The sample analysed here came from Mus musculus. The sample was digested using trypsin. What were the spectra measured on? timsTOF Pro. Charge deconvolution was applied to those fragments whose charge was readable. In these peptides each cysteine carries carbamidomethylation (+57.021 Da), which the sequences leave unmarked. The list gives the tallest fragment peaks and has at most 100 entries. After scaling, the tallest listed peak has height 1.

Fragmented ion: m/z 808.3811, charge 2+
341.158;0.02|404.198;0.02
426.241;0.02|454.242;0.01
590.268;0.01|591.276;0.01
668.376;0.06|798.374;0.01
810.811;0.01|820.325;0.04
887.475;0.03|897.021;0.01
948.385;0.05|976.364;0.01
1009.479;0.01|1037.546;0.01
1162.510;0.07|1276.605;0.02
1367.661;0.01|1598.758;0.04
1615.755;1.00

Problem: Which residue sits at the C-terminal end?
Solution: H (histidine).

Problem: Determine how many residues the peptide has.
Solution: A total of 12 residues.

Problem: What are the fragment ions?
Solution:
- 404.198: y3
- 590.268: y4
- 820.325: y6
- 948.385: y7
- 1162.510: y8
- 341.158: b3
- 454.242: b4
- 668.376: b5
- 1009.479: b8-NH3
- 1615.755: precursor

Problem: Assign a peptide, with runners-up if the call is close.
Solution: GPWLK(+86.04)QDDWTFH
Match confidence: 90%

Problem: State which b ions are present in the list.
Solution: b3, b4 and b5.

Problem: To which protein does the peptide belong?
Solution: NADH dehydrogenase [ubiquinone] 1 alpha subcomplex subunit 10, mitochondrial (Ndufa10, Q99LC3), residues 281 to 292.

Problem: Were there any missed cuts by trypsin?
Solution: Missed sites: 0.